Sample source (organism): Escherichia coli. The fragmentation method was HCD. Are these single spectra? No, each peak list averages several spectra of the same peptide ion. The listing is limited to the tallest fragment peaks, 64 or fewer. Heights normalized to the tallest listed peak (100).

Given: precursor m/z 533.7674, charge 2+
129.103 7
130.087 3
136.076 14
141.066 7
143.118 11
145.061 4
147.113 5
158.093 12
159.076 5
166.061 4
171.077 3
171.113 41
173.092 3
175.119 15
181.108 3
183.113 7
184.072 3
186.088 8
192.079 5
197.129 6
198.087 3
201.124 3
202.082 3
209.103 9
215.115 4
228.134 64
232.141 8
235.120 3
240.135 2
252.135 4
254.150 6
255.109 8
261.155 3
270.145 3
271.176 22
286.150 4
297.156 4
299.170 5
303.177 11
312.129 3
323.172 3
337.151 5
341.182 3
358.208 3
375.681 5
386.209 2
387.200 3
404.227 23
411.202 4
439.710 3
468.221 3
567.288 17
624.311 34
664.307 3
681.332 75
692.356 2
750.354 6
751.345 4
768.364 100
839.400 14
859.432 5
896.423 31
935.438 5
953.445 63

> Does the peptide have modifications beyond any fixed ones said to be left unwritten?
No, nothing to report.

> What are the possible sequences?
LGGASGGYTAGR
Chance of being right: 99%

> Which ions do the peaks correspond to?
136.08 Y immonium; 141.07 internal AS-H2O; 143.12 a2; 145.06 internal SG; 158.09 y1-NH3; 159.08 internal AS; 171.11 b2; 173.09 internal TA; 175.12 y1; 184.07 internal SGG-H2O; 186.09 internal GGA; 202.08 internal SGG; 215.12 y2-NH3; 228.13 b3; 232.14 y2; 271.18 a4; 286.15 y3-NH3; 299.17 b4; 303.18 y3; 375.68 y8-H2O++; 386.21 y4-H2O; 387.20 y4-NH3; 404.23 y4; 411.20 y9-H2O++; 439.71 y10-H2O++; 468.22 y11-H2O++; 567.29 y5; 624.31 y6; 664.31 y7-NH3; 681.33 y7; 750.35 y8-H2O; 751.35 y8-NH3; 768.36 y8; 839.40 y9; 896.42 y10; 935.44 y11-H2O; 953.45 y11

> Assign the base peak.
m/z 768.364 represents y8, namely the last 8 residues (SGGYTAGR), charge 1+.

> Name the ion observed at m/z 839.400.
For m/z 839.400, the assignment is y9: the last 9 residues (ASGGYTAGR), charge 1+.

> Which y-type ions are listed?
y1, y2, y3, y4, y5, y6, y7, y8, y9, y10 and y11.